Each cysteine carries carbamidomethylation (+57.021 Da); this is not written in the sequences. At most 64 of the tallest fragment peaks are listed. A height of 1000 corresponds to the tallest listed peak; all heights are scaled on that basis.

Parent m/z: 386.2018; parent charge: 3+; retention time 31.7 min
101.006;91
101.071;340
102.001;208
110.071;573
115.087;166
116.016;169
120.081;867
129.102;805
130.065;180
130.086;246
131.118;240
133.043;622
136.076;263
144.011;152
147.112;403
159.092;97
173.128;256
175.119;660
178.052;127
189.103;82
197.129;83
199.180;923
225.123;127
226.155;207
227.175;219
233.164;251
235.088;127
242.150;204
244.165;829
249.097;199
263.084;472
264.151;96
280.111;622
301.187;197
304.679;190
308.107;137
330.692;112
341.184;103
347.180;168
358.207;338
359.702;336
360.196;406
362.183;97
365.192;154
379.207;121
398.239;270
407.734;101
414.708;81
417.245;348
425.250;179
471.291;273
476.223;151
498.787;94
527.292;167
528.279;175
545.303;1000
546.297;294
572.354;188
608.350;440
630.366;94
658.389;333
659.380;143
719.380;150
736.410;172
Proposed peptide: CFLQHINPK
Certainty: near certain, 99%
Runners-up: none in contention
Mods: only the fixed ones | Precursor mass error: -2.0 ppm | Share of listed intensity explained: 46% | Protein: Protein SPATA31F1 (SPATA31F1, Q6ZU69) | Protein positions: 1217-1225 | Species: Homo sapiens | Neutral mass: 1155.584 Da | Residues the ladder does not order: none
Interpreted peaks:
101.006;91 <none>
101.071;340 <Imm-Q>
102.001;208 <none>
110.071;573 <Imm-H>
115.087;166 <none>
116.016;169 <none>
120.081;867 <Imm-F>
129.102;805 <y1-18>
130.065;180 <none>
130.086;246 <y1-17>
131.118;240 <none>
133.043;622 <a1>
136.076;263 <none>
144.011;152 <none>
147.112;403 <y1>
159.092;97 <none>
173.128;256 <none>
175.119;660 <none>
178.052;127 <none>
189.103;82 <none>
197.129;83 <none>
199.180;923 <none>
225.123;127 <none>
226.155;207 <y2-18>
227.175;219 <none>
233.164;251 <none>
235.088;127 <none>
242.150;204 <none>
244.165;829 <y2>
249.097;199 <none>
263.084;472 <none>
264.151;96 <none>
280.111;622 <a2>
301.187;197 <none>
304.679;190 <y5^2+>
308.107;137 <b2>
330.692;112 <none>
341.184;103 <y3-17>
347.180;168 <none>
358.207;338 <y3>
359.702;336 <none>
360.196;406 <y6-17^2+>
362.183;97 <none>
365.192;154 <int(HIN)>
379.207;121 <int(LQH)>
398.239;270 <none>
407.734;101 <none>
414.708;81 <none>
417.245;348 <none>
425.250;179 <y7^2+>
471.291;273 <y4>
476.223;151 <none>
498.787;94 <y8^2+>
527.292;167 <none>
528.279;175 <none>
545.303;1000 <none>
546.297;294 <none>
572.354;188 <none>
608.350;440 <y5>
630.366;94 <none>
658.389;333 <none>
659.380;143 <none>
719.380;150 <y6-17>
736.410;172 <y6>

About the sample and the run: The sample originates from Homo sapiens. Sample conditions: material: ejaculated spermatozoa. The enzyme used for digestion was trypsin. Fragmentation used: HCD.